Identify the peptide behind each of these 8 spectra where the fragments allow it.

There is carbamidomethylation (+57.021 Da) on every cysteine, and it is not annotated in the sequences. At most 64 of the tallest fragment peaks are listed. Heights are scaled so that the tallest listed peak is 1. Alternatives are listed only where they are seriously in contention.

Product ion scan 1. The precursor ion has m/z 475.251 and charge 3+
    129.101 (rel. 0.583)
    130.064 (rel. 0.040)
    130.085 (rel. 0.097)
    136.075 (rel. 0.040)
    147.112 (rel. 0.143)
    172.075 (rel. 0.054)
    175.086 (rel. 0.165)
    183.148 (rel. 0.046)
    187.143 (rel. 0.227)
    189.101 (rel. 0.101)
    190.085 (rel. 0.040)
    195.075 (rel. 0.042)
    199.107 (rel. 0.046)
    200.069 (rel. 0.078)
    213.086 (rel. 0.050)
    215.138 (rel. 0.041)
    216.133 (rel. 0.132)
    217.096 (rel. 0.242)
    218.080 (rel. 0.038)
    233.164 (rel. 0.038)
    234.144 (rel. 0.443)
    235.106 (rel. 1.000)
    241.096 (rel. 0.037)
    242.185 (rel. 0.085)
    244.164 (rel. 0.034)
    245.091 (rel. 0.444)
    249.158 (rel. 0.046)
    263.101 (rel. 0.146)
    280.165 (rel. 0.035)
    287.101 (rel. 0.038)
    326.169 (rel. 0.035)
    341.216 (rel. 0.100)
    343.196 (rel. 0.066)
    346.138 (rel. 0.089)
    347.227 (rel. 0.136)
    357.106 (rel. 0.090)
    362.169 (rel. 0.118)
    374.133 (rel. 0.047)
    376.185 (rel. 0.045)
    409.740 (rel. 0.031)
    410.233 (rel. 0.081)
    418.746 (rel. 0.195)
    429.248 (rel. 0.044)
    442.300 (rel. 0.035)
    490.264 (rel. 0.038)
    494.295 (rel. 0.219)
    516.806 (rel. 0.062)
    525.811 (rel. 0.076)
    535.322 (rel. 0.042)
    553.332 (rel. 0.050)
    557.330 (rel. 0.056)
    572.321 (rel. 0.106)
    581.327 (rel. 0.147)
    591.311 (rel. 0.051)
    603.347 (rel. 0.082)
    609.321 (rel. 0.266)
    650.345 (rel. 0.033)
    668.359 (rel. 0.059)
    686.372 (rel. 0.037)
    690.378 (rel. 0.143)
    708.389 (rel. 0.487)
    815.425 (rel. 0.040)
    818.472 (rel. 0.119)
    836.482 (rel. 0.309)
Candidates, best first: {"DFE(-h2o)TLKVDFLSK": "uncertain", "DFET(-h2o)LKVDFLSK": "outside chance", "D(-h2o)FETLKVDFLSK": "outside chance"}
Same sequence; the site is what is uncertain.
Peak assignments, taking the likeliest candidate:
m/z 129.101: y1-H2O
m/z 130.085: y1-NH3
m/z 147.112: y1
m/z 187.143: internal TL-CO
m/z 195.075: internal E(-h2o)T-H2O
m/z 213.086: internal E(-h2o)T
m/z 215.138: internal TL
m/z 216.133: y2-H2O
m/z 234.144: y2
m/z 235.106: a2
m/z 242.185: internal LK
m/z 245.091: b2-H2O
m/z 263.101: b2
m/z 326.169: internal E(-h2o)TL
m/z 343.196: internal KVD
m/z 346.138: a3
m/z 347.227: y3
m/z 362.169: internal VDF
m/z 374.133: b3
m/z 376.185: internal DFL
m/z 409.740: y7-H2O²⁺
m/z 410.233: y7-NH3²⁺
m/z 418.746: y7²⁺
m/z 442.300: internal TLKV
m/z 490.264: internal KVDF
m/z 494.295: y4
m/z 516.806: y9-H2O²⁺
m/z 525.811: y9²⁺
m/z 572.321: y10-H2O²⁺
m/z 581.327: y10²⁺
m/z 591.311: y5-H2O
m/z 609.321: y5
m/z 690.378: y6-H2O
m/z 708.389: y6
m/z 815.425: b7
m/z 818.472: y7-H2O
m/z 836.482: y7

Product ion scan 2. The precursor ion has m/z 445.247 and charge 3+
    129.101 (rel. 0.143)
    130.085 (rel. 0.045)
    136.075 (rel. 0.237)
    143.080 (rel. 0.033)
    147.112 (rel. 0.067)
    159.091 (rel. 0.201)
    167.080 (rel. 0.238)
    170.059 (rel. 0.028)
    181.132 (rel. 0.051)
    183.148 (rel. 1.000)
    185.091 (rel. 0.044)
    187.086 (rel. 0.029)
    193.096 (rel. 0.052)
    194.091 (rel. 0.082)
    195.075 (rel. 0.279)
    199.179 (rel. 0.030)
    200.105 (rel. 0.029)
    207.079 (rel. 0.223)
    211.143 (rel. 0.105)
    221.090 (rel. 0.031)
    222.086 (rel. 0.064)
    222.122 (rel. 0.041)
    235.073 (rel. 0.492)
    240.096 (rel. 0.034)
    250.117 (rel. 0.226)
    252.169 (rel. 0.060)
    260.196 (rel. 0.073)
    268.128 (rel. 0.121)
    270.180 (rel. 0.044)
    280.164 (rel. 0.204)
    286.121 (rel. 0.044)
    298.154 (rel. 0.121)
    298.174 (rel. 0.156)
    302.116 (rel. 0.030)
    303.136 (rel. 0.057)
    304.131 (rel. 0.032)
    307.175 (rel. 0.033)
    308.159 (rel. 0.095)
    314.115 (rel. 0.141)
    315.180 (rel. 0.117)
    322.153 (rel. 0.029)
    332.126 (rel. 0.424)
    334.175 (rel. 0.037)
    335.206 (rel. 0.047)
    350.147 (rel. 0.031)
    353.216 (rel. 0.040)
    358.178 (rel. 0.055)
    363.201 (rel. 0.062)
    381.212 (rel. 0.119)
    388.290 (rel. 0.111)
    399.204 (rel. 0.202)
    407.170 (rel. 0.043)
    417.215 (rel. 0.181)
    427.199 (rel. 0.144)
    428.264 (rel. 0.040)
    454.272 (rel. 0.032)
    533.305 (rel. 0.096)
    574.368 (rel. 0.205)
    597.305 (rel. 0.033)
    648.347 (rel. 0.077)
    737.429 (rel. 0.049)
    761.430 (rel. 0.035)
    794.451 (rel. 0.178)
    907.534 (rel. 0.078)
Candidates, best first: unassigned

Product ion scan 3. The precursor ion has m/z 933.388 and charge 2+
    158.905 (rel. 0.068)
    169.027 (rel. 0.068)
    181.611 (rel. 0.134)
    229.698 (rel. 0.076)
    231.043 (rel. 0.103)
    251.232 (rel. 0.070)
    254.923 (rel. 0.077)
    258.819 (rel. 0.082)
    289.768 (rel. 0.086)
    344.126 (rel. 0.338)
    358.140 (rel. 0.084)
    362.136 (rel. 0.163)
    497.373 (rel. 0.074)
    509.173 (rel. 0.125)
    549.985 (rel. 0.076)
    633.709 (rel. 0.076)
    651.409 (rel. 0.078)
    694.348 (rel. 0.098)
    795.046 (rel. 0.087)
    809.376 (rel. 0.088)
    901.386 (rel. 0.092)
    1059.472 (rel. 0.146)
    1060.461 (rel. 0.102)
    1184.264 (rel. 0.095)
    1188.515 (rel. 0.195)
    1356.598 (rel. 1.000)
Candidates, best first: {"CSLM(ox)PAESYDQYVER picked at isotope +2": "probable"}
Peak assignments:
m/z 694.348: y5
m/z 809.376: y6
m/z 1059.472: y8
m/z 1188.515: y9
m/z 1356.598: y11

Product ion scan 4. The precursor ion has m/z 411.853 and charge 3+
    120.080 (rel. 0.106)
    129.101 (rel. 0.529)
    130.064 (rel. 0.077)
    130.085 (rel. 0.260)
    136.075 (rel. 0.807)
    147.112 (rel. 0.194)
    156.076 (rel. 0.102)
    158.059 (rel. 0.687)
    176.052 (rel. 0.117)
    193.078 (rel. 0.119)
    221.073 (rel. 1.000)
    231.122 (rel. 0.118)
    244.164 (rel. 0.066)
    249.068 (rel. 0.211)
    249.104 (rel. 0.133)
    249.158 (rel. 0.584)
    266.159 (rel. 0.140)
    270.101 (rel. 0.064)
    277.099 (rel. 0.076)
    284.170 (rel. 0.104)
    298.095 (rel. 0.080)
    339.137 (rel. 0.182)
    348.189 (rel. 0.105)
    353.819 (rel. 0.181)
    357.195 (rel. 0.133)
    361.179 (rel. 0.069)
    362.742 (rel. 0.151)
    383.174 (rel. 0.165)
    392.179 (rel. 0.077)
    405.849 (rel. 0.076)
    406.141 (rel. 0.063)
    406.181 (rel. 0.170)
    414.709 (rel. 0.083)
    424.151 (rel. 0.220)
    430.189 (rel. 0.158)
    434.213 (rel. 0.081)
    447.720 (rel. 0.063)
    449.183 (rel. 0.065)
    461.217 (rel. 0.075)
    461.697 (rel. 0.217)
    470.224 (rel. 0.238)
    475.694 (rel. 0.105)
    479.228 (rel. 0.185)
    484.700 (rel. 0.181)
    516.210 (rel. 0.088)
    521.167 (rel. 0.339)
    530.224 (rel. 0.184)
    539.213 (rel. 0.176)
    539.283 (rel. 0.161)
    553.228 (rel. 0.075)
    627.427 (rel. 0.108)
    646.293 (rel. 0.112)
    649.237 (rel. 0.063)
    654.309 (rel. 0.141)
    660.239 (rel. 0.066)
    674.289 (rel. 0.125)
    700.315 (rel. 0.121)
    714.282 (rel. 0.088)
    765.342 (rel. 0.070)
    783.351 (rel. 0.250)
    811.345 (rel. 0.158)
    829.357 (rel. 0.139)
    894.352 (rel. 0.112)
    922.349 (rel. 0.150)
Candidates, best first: unassigned

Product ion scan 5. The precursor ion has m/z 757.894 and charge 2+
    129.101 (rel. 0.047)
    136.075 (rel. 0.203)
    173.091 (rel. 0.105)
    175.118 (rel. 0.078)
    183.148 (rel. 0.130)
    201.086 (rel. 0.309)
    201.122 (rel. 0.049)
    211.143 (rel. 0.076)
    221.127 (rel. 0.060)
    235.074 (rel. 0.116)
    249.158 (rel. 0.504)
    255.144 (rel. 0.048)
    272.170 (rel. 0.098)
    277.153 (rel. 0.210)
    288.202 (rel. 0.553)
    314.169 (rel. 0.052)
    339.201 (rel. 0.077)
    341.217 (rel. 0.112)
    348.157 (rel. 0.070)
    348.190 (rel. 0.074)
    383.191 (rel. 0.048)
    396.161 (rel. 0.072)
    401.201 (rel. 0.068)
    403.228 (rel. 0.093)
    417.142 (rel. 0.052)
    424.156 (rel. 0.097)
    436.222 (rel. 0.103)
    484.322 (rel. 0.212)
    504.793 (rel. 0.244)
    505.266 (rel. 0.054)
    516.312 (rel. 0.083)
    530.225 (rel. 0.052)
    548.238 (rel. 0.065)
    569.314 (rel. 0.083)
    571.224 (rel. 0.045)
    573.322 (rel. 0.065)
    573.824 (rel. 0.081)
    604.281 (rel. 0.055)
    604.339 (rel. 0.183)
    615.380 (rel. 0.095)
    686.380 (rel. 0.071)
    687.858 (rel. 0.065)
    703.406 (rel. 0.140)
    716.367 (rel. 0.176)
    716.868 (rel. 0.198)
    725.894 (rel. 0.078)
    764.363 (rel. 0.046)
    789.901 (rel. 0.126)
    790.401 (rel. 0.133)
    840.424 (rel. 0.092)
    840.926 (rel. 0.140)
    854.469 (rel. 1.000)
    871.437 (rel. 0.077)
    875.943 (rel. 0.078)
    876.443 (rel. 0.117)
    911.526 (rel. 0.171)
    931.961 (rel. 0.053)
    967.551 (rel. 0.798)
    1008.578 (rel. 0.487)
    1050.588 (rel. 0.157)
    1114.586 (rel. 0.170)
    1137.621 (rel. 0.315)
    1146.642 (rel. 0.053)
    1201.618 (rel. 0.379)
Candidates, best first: {"AEISM(ox)LE(-h2o)GAVLDIR": "probable"}
Peak assignments:
m/z 173.091: a2
m/z 175.118: y1
m/z 201.086: b2
m/z 288.202: y2
m/z 314.169: b3
m/z 341.217: internal GAVL
m/z 348.157: internal ISM(ox)
m/z 383.191: b4-H2O
m/z 401.201: b4
m/z 403.228: y3
m/z 516.312: y4
m/z 530.225: b5-H2O
m/z 548.238: b5
m/z 615.380: y5
m/z 725.894: precursor-CH4SO²⁺
m/z 854.469: y8
m/z 967.551: y9
m/z 1050.588: y10-CH4SO
m/z 1114.586: y10
m/z 1137.621: y11-CH4SO
m/z 1201.618: y11

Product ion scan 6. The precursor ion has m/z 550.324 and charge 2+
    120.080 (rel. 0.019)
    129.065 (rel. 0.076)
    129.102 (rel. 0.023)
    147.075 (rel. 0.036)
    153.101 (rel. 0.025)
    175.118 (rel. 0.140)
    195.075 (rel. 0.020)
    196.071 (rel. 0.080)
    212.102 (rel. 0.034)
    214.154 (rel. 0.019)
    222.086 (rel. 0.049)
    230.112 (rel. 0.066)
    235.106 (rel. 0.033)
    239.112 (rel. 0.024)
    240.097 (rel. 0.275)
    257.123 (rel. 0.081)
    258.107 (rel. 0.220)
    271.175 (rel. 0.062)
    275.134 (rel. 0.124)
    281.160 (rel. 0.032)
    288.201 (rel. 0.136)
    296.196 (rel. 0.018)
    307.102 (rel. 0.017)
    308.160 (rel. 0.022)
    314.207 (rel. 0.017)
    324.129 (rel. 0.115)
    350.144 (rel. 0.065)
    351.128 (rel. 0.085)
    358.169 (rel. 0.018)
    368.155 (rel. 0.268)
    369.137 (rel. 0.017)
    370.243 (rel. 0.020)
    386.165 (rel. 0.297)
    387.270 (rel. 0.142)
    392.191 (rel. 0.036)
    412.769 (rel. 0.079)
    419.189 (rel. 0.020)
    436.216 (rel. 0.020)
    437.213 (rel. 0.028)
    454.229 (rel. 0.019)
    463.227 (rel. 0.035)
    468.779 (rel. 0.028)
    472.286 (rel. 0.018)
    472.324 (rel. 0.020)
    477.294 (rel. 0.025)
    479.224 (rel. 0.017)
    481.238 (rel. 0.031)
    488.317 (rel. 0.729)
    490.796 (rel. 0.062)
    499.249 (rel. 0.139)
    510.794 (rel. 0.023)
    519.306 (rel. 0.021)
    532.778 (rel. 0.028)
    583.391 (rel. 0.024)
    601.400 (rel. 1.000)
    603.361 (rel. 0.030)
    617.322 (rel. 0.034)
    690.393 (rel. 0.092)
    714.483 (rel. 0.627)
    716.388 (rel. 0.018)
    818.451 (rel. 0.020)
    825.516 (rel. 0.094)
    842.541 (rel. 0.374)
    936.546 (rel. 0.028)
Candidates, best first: {"(fo)-TQQLITVLR": "favoured", "T(fo)QQLITVLR": "outside chance"}
Same sequence; the site is what is uncertain.
Peak assignments, taking the likeliest candidate:
m/z 175.118: y1
m/z 230.112: a2
m/z 240.097: b2-H2O
m/z 257.123: internal QQ
m/z 258.107: b2
m/z 271.175: y2-NH3
m/z 288.201: y2
m/z 296.196: internal ITV-H2O
m/z 314.207: internal ITV
m/z 358.169: a3
m/z 368.155: b3-H2O
m/z 369.137: b3-NH3
m/z 370.243: y3-NH3
m/z 386.165: b3
m/z 387.270: y3
m/z 412.769: y7-H2O²⁺
m/z 477.294: y8-NH3²⁺
m/z 481.238: b4-H2O
m/z 488.317: y4
m/z 499.249: b4
m/z 583.391: y5-H2O
m/z 601.400: y5
m/z 714.483: y6
m/z 825.516: y7-NH3
m/z 842.541: y7

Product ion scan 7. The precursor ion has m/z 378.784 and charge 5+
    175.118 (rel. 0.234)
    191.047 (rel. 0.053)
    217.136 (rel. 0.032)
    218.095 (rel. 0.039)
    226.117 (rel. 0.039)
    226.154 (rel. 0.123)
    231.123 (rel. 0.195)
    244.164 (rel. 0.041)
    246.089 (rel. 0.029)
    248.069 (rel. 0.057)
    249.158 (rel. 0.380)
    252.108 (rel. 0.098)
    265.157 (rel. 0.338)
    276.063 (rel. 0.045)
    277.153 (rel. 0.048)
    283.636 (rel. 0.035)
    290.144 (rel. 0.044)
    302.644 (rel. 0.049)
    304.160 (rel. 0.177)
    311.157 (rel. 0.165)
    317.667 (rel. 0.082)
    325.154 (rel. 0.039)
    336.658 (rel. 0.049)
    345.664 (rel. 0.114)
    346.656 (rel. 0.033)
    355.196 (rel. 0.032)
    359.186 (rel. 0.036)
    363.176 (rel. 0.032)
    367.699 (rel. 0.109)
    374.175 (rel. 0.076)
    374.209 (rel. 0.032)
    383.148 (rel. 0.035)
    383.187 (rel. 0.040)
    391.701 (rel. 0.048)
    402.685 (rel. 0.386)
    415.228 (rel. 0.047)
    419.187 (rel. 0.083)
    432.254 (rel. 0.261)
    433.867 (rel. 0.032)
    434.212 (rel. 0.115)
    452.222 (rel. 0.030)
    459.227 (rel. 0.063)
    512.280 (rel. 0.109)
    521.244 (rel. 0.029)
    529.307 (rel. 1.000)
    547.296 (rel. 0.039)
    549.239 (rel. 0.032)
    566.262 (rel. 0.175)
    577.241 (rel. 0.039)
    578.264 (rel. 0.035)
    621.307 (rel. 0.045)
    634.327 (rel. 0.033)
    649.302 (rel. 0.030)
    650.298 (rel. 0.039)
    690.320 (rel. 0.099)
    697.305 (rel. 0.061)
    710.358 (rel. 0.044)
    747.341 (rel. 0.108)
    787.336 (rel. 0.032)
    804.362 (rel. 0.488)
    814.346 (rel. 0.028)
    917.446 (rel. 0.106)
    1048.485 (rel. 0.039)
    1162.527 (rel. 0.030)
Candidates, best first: unassigned

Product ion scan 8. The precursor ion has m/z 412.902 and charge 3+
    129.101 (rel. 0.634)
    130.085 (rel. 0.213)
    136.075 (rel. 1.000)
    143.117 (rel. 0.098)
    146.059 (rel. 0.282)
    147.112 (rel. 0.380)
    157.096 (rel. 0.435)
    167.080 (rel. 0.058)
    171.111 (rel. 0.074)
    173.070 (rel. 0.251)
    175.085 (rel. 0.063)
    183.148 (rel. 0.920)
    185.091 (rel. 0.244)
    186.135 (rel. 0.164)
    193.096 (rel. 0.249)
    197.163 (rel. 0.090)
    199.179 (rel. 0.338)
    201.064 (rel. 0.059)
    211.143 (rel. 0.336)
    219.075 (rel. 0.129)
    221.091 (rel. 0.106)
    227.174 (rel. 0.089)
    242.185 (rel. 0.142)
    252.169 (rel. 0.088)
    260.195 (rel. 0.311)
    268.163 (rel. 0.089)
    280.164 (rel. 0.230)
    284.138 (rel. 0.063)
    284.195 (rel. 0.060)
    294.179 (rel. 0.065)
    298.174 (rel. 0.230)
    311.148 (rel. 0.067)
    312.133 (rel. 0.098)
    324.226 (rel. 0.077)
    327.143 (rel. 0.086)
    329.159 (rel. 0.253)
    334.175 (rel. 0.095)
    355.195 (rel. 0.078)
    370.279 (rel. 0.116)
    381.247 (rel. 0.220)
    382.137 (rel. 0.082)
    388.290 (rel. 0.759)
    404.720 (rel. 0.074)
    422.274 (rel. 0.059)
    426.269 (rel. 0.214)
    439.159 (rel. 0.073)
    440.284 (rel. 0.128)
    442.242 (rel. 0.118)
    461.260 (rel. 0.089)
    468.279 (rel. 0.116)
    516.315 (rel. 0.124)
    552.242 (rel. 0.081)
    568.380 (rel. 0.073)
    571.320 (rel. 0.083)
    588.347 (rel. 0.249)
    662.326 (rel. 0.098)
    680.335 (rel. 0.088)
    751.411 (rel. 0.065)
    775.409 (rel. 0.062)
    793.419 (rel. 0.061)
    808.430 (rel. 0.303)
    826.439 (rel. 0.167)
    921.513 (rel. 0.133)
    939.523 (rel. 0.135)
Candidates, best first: {"SPILGYW(diox)KIK": "probable"}
Peak assignments:
m/z 129.101: y1-H2O
m/z 130.085: y1-NH3
m/z 136.075: Y immonium
m/z 147.112: y1
m/z 157.096: a2
m/z 167.080: b2-H2O
m/z 185.091: b2
m/z 186.135: y3-NH3²⁺
m/z 242.185: y2-H2O
m/z 260.195: y2
m/z 280.164: b3-H2O
m/z 284.195: internal ILG
m/z 298.174: b3
m/z 324.226: internal PIL
m/z 334.175: internal LGY
m/z 370.279: y3-H2O
m/z 381.247: internal PILG
m/z 388.290: y3
m/z 439.159: internal GYW(diox)
m/z 440.284: a5
m/z 468.279: b5
m/z 552.242: internal LGYW(diox)
m/z 588.347: y4-H2O
m/z 826.439: y6
m/z 939.523: y7

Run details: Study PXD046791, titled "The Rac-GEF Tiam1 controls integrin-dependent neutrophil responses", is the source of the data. Derived from Mus musculus. Sample conditions: material: neutrophils; treatment: fMLP; bait GST-Rac1-G15A; extract: GST-Rac1-G15A pull-down, high-pH reversed-phase fractions. The sample was digested using trypsin. MS instrument: Orbitrap Fusion Lumos | fragmentation: HCD.